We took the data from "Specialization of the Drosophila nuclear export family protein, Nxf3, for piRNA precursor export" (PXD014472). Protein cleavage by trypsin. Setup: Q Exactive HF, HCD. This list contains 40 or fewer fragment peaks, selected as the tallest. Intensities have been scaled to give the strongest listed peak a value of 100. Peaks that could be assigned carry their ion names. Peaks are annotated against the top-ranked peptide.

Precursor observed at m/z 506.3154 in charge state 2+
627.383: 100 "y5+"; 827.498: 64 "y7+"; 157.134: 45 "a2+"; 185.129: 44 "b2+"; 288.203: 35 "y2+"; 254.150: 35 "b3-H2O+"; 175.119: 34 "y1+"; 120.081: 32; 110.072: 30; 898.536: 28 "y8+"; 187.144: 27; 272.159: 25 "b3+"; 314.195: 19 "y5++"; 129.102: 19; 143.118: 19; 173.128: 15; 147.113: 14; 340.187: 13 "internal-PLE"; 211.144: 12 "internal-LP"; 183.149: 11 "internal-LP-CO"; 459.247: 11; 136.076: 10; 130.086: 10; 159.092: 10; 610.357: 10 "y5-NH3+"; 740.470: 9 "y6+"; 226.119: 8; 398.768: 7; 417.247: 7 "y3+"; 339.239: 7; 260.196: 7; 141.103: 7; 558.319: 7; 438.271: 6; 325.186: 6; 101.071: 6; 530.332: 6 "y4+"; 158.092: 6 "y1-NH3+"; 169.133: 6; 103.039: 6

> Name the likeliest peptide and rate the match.
IASLPLEIR (prob. 0.99)

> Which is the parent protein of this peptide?
Leucine-rich repeat and calponin homology domain-containing protein (Lrch, Q960C5), residues 248 to 256.

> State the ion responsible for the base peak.
The peak at m/z 627.383 is assigned to y5+, which represents the last 5 residues (PLEIR), charge 1+.

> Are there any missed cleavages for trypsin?
It has none.

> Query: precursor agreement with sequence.
The calculated m/z is 506.3135, so the error is +3.8 ppm.